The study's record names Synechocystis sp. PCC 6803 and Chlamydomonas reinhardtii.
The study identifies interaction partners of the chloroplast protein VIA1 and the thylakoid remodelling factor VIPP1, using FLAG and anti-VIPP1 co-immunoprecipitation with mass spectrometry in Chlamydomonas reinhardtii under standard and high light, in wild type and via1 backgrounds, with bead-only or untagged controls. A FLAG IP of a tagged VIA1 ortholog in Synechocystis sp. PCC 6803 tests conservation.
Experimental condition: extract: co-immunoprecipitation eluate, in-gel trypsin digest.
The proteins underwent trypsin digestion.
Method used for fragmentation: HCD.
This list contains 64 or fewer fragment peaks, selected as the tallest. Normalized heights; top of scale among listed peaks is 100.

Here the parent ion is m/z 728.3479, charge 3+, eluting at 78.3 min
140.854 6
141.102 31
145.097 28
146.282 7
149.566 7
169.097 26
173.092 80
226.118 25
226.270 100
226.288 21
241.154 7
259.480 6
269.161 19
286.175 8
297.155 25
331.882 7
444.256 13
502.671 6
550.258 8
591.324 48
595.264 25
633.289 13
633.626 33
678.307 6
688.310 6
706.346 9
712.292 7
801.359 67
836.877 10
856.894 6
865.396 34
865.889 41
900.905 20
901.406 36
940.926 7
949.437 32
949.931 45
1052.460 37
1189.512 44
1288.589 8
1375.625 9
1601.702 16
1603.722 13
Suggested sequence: TALPAGAPESVHWC[Carbamidomethyl]DFPATR
Match confidence: secure, 99%
Mods: carbamidomethylation on C14
Calculated mass: 2182.0266 Da
From protein: isoleucine--tRNA ligase (CHLRE_16g651750v5, A8J9F3)
Position in protein: 810-829
Ions assigned:
| m/z | ion |
|---|---|
| 141.102 | int PA-CO |
| 145.097 | a2 |
| 169.097 | int PA |
| 173.092 | b2 |
| 226.118 | int PAG |
| 286.175 | b3 |
| 297.155 | int PAGA |
| 444.256 | y4 |
| 550.258 | int PESVH |
| 591.324 | y5 |
| 595.264 | y9(2+) |
| 633.289 | y17(3+) |
| 688.310 | y11(2+) |
| 706.346 | y6 |
| 801.359 | y13(2+) |
| 836.877 | y14(2+) |
| 865.396 | y15(2+) |
| 900.905 | y16(2+) |
| 901.406 | y16(2+) iso1 |
| 940.926 | y17-NH3(2+) |
| 949.437 | y17(2+) |
| 949.931 | y17(2+) iso1 |
| 1052.460 | y8 |
| 1189.512 | y9 |
| 1288.589 | y10 |
| 1375.625 | y11 |
| 1601.702 | y13 |